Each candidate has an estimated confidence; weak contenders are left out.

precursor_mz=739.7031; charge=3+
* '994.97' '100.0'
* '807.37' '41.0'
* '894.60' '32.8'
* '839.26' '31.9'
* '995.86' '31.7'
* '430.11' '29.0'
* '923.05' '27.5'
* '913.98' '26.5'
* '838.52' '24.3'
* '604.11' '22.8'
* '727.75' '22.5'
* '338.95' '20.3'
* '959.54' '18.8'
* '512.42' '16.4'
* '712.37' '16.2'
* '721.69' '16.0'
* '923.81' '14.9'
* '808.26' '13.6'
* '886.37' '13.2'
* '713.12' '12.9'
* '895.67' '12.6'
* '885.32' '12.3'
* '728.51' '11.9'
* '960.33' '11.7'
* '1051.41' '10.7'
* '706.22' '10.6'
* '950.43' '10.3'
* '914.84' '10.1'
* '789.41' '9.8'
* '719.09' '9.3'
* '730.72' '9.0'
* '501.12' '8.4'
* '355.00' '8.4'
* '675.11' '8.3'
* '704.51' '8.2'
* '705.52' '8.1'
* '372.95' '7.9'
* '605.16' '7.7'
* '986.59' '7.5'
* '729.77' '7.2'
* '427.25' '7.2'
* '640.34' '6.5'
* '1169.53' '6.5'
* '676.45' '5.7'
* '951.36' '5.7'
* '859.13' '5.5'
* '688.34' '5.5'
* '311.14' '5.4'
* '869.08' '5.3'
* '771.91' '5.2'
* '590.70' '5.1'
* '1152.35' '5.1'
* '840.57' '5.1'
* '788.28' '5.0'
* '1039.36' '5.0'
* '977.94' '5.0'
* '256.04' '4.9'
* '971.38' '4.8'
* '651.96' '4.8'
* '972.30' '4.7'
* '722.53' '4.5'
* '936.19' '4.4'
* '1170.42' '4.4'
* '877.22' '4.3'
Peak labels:
b3-18 256.04
y4 430.11
y5 501.12
y6 604.11
y6 isotope 605.16
y7 675.11
y15(2+) 730.72
b16(2+) 771.91
y8 789.41
b17(2+) 807.37
b18(2+) 859.13
b19(2+) 894.60
y19-18(2+) 913.98
y19(2+) 923.05
b10 971.38
b21(2+) 986.59
b12 1169.53
b12 isotope 1170.42
Putative peptide: VSSVPSNSNVVVGTTNACAPSAR
Confidence in the match: good, 90%
Mods: none
Formula: C90H153N29O34S
Calculated monoisotopic mass: 2216.0855 Da
Intensity explained: 31%
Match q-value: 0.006
Measured neutral mass: 2216.087 Da
Order taken from the database: V1-V4, P5-S8, N9-V10, G13-T15, P20-S21, A22-R23

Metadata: The proteins had been digested by trypsin. Method used for fragmentation: CID. Fragment masses are of low resolution, good to about 0.5 m/z.